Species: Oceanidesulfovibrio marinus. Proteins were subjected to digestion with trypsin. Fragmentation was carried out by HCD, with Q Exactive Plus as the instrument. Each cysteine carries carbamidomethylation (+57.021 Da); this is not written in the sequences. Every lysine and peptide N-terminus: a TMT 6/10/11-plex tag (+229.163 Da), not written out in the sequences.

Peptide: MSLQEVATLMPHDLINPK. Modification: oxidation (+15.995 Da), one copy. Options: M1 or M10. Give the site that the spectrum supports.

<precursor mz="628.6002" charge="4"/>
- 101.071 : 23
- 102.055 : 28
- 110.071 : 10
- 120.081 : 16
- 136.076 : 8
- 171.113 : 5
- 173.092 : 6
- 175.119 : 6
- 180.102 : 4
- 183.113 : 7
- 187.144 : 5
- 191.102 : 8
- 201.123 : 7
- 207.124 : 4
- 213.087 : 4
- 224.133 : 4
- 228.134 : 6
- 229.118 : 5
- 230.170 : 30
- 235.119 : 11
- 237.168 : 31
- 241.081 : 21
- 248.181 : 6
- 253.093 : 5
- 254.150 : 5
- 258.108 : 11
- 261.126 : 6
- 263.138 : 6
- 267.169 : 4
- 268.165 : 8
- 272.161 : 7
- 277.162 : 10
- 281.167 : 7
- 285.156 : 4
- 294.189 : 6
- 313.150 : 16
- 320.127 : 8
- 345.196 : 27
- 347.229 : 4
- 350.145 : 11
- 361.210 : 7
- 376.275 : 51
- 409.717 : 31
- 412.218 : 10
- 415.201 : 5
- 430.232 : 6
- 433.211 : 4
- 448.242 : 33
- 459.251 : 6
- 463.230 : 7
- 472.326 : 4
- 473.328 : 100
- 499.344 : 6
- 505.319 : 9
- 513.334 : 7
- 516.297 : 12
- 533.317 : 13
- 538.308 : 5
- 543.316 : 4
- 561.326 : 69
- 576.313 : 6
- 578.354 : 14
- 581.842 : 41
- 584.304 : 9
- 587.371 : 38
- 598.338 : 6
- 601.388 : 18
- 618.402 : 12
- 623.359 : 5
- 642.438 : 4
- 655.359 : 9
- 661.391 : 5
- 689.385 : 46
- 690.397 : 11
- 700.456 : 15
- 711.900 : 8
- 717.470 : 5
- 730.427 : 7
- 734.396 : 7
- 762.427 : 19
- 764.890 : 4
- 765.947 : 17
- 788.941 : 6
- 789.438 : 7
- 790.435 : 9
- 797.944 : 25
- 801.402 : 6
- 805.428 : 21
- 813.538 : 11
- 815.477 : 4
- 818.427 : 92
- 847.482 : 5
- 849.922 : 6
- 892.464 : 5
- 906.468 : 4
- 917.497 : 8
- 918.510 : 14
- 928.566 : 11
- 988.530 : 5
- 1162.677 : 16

Answer: M10 (MSLQEVATLM(+15.99)PHDLINPK). Agreement with b(3)+ at 561.326, b(4)+ at 689.385 and b(5)+ at 818.427 is found for M10 but not for M1.

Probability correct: 99%
Assignments:
| m/z | ion |
|---|---|
| 101.071 | immonium Q |
| 102.055 | immonium E |
| 110.071 | immonium H |
| 171.113 | int. VA |
| 173.092 | int. AT |
| 183.113 | int. SL-H2O |
| 201.123 | int. SL |
| 207.124 | int. PH-CO |
| 228.134 | int. IN |
| 229.118 | int. EV |
| 230.170 | tag ion |
| 235.119 | int. PH |
| 237.168 | y(2)++ |
| 253.093 | int. HD |
| 254.150 | int. VAT-H2O |
| 258.108 | int. QE |
| 261.126 | int. LM(+15.99) |
| 272.161 | int. VAT |
| 294.189 | y(3)++ |
| 350.145 | int. PHD |
| 361.210 | b(1)+ |
| 376.275 | y(1)+ |
| 430.232 | b(2)-H2O+ |
| 433.211 | int. ATLM(+15.99) |
| 448.242 | b(2)+ |
| 463.230 | int. PHDL |
| 473.328 | y(2)+ |
| 533.317 | y(7)++ |
| 543.316 | b(3)-H2O+ |
| 561.326 | b(3)+ |
| 576.313 | int. PHDLI |
| 581.842 | y(8)++ |
| 587.371 | y(3)+ |
| 623.359 | y(9)-CH4SO++ |
| 655.359 | y(9)++ |
| 661.391 | a(4)+ |
| 689.385 | b(4)+ |
| 700.456 | y(4)+ |
| 711.900 | y(10)++ |
| 730.427 | y(11)-CH4SO++ |
| 762.427 | y(11)++ |
| 765.947 | y(12)-CH4SO++ |
| 788.941 | y(12)-H2O++ |
| 789.438 | y(12)-NH3++ |
| 790.435 | a(5)+ |
| 797.944 | y(12)++ |
| 801.402 | b(5)-NH3+ |
| 813.538 | y(5)+ |
| 815.477 | y(13)-CH4SO++ |
| 818.427 | b(5)+ |
| 847.482 | y(13)++ |
| 849.922 | b(13)++ |
| 906.468 | b(14)++ |
| 917.497 | b(6)+ |
| 928.566 | y(6)+ |
| 988.530 | b(7)+ |
| 1162.677 | y(8)+ |